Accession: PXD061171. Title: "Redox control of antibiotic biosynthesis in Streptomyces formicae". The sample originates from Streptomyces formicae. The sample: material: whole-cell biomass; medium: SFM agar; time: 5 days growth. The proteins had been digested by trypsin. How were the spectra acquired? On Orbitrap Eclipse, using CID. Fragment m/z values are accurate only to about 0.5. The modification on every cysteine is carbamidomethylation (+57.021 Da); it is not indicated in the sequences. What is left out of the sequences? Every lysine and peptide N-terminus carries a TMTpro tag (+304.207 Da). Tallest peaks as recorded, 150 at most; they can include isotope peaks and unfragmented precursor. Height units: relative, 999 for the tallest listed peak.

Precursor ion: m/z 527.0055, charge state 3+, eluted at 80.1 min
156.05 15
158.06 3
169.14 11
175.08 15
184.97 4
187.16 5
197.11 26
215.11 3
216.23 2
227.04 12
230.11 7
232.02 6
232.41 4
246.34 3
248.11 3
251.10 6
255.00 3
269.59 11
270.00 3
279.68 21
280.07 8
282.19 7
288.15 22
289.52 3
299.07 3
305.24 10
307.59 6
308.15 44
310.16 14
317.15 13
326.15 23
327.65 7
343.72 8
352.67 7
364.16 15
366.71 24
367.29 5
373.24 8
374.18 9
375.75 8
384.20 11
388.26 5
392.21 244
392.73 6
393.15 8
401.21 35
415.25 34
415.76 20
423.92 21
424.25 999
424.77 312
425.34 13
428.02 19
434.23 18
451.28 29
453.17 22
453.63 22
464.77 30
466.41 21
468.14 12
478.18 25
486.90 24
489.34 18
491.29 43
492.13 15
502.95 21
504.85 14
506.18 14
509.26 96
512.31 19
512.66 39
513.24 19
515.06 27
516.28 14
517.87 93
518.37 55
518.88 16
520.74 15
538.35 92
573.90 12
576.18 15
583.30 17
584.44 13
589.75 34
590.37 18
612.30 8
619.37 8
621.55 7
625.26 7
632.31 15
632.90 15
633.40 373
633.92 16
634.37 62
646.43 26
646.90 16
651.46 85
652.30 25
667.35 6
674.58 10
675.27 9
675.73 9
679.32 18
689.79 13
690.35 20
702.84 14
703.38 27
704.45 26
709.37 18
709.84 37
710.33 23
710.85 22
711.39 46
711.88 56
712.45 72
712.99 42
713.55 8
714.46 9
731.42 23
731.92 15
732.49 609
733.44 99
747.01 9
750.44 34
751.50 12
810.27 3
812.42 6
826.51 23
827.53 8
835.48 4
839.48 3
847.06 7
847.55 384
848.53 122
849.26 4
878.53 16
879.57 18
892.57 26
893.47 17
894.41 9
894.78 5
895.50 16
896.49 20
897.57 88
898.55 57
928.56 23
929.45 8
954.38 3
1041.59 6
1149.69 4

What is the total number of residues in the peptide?
It contains 12 residues.

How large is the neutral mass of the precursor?
From (m/z − 1.00728) × 3 we get 1577.995 Da.

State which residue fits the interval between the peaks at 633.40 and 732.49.
Delta = 99.09; match: valine (V) (residue mass 99.07).

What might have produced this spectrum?
LASGVPVIHLIR, very strong, 99%

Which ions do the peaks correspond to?
288.15 = y2 +IR | 401.21 = y3 +L | 538.35 = y4 +H | 651.46 = y5 +I | 750.44 = y6 +V | 847.55 = y7 +P | 424.25 = y7^2 | 633.40 = b4 | 732.49 = b5 +V | 928.56 = b7 +PV | 646.43 = b10^2 +IHL | 652.30 = y5 M+1 | 733.44 = b5 M+1 | 751.50 = y6 M+1 | 848.53 = y7 M+1 | 929.45 = b7 M+1